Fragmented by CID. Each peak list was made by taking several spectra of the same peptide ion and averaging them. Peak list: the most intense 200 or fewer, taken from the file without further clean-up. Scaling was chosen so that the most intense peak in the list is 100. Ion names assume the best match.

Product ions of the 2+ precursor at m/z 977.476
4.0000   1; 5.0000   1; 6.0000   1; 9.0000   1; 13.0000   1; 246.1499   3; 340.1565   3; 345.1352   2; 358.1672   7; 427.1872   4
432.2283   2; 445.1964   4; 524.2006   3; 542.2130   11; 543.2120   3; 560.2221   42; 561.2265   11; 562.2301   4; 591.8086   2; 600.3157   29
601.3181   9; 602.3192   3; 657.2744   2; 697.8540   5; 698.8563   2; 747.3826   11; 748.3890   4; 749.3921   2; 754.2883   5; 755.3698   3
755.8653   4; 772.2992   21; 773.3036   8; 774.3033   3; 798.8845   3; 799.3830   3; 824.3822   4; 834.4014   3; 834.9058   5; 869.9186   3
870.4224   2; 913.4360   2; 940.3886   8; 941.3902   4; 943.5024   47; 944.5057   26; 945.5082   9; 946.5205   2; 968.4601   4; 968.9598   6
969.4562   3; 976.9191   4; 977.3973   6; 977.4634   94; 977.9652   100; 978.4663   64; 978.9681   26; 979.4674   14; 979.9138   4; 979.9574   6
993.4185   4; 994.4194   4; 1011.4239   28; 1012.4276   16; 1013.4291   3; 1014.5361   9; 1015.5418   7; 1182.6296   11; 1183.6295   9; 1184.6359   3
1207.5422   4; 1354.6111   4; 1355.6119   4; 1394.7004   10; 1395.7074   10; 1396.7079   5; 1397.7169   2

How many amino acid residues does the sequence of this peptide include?
Residues: 20.

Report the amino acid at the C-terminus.
R, arginine.

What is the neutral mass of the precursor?
1952.937 Da = 2 × (m/z − 1.00728).

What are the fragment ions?
y2+ = 246.1499, b5-H2O+ = 340.1565, int. AASN(+0.98) = 345.1352, b5+ = 358.1672, b6-H2O+ = 427.1872, y3+ = 432.2283, b6+ = 445.1964, b7-H2O+ = 542.2130, b7-H2O+ isotope = 543.2120, b7+ = 560.2221, b7+ isotope = 561.2265, b7+ 2nd isotope = 562.2301, y5+ = 600.3157, y5+ isotope = 601.3181, y5+ 2nd isotope = 602.3192, b8+ = 657.2744, y13++ = 697.8540, y6+ = 747.3826, y6+ isotope = 748.3890, y6+ 2nd isotope = 749.3921, b9-H2O+ = 754.2883, y14++ = 755.3698, y14++ isotope = 755.8653, b9+ = 772.2992, b9+ isotope = 773.3036, b9+ 2nd isotope = 774.3033, y15++ = 798.8845, y15++ isotope = 799.3830, y16++ = 834.4014, y16++ isotope = 834.9058, y17++ = 869.9186, y17++ isotope = 870.4224, y18++ = 913.4360, b11+ = 940.3886, b11+ isotope = 941.3902, y8+ = 943.5024, y8+ isotope = 944.5057, y8+ 2nd isotope = 945.5082, y8+ 3rd isotope = 946.5205, precursor-H2O++ = 968.4601, precursor-H2O++ isotope = 968.9598, precursor-H2O++ 2nd isotope = 969.4562, precursor++ = 977.4634, precursor++ isotope = 977.9652, precursor++ 2nd isotope = 978.4663, precursor++ 3rd isotope = 978.9681, b12-H2O+ = 993.4185, b12-H2O+ isotope = 994.4194, b12+ = 1011.4239, b12+ isotope = 1012.4276, b12+ 2nd isotope = 1013.4291, y9+ = 1014.5361, y9+ isotope = 1015.5418, y11+ = 1182.6296, y11+ isotope = 1183.6295, y11+ 2nd isotope = 1184.6359, b14+ = 1207.5422, b15+ = 1354.6111, b15+ isotope = 1355.6119, y13+ = 1394.7004, y13+ isotope = 1395.7074, y13+ 2nd isotope = 1396.7079, y13+ 3rd isotope = 1397.7169

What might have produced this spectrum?
AGSAASN(+0.98)PDPAAPVFPAWAR
Reliability: confident
Could also be: none in contention

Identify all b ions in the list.
b5, b6, b7, b8, b9, b11, b12, b14 and b15.

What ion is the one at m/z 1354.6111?
The peak at m/z 1354.6111 belongs to b15+, i.e. the first 15 residues (AGSAASNPDPAAPVF), charge 1+.

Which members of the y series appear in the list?
y2, y3, y5, y6, y8, y9, y11, y13, y14, y15, y16, y17 and y18.